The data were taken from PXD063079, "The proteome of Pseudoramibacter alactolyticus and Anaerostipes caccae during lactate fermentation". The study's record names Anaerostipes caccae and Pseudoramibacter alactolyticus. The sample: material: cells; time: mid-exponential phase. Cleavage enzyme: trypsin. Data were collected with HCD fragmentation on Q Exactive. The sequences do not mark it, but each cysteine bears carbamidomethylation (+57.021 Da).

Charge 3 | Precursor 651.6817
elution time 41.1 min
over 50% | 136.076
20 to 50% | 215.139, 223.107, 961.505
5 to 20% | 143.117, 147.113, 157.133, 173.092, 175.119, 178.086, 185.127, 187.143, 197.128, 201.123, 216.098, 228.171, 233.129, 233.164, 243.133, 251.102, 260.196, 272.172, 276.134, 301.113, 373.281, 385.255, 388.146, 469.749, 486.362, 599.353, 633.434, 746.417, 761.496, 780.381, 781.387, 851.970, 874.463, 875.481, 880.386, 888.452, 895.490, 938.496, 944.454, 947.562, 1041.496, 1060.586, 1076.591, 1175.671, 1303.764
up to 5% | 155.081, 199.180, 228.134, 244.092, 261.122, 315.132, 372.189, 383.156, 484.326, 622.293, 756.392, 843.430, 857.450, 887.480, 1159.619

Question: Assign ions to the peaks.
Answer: [(147.113, "y1 +K"), (260.196, "y2 +I"), (373.281, "y3 +I"), (187.143, "y3(2+)"), (486.362, "y4 +L"), (633.434, "y5 +F"), (761.496, "y6 +Q"), (947.562, "y8 +GE"), (1076.591, "y9 +E"), (1175.671, "y10 +V"), (1303.764, "y11 +K"), (851.970, "y15(2+)"), (895.490, "y16(2+) +S"), (251.102, "b2 +YS"), (223.107, "a2"), (216.098, "int. NE-CO"), (228.171, "int. VK"), (244.092, "int. NE"), (276.134, "int. QF"), (301.113, "int. GNE"), (315.132, "int. GEQ"), (388.146, "int. SGNE"), (136.076, "immonium Y")]

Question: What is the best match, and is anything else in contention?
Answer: YSGNEVKVEGEQFLIIK
Probability: 99%

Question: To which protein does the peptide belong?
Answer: Co-chaperonin GroES (groS, E6MF27, Pseudoramibacter alactolyticus), residues 69 to 85.

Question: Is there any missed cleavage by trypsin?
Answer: n = 1; after K7.

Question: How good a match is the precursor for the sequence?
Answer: Against the calculated m/z of 651.6824, the error is -1.1 ppm.